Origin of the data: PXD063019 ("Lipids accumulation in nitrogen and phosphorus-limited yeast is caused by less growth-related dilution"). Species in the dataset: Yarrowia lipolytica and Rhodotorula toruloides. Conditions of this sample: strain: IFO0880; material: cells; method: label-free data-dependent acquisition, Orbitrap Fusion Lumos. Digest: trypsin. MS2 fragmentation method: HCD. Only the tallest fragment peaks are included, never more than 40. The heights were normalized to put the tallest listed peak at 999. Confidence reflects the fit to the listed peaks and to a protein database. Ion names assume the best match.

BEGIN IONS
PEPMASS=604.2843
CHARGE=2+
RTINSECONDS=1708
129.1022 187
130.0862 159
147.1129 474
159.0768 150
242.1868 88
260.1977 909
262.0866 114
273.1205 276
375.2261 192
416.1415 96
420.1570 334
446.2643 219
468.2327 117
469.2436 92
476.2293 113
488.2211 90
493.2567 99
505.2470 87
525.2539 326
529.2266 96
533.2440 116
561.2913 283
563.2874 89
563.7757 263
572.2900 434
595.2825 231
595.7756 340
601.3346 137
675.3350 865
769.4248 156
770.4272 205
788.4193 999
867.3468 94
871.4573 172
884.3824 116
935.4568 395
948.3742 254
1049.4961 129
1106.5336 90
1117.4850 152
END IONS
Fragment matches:
  147.1129 y(1)+ +K
  260.1977 y(2)+ +I
  375.2261 y(3)+ +D
  446.2643 y(4)+ +A
  561.2913 y(5)+ +D
  675.3350 y(6)+ +N
  788.4193 y(7)+ +L
  935.4568 y(8)+ +M(+15.99)
  468.2327 y(8)++
  1049.4961 y(9)+ +N
  525.2539 y(9)++
  1106.5336 y(10)+ +G
  159.0768 b(2)+ +TG
  273.1205 b(3)+ +N
  420.1570 b(4)+ +M(+15.99)
  533.2440 b(5)+ +L
  948.3742 b(9)+
  129.1022 y(1)-H2O+
  130.0862 y(1)-NH3+
  242.1868 y(2)-H2O+
  871.4573 y(8)-CH4SO+
  493.2567 y(9)-CH4SO++
  469.2436 b(5)-CH4SO+
  884.3824 b(9)-CH4SO+
  505.2470 a(5)+
  572.2900 precursor-CH4SO++
  595.2825 precursor-H2O++
  595.7756 precursor-NH3++
  262.0866 internal NM(+15.99)
  416.1415 internal NDAD
Peptide call: TGNM(+15.99)LNDADIK, 99%
Modified residues: oxidation on M4
Elemental formula: C48H82N14O20S
Theoretical neutral mass: 1206.5551 Da
Precursor mass error: -0.8 ppm
Intensity explained: 86%
Observed mass: 1206.554 Da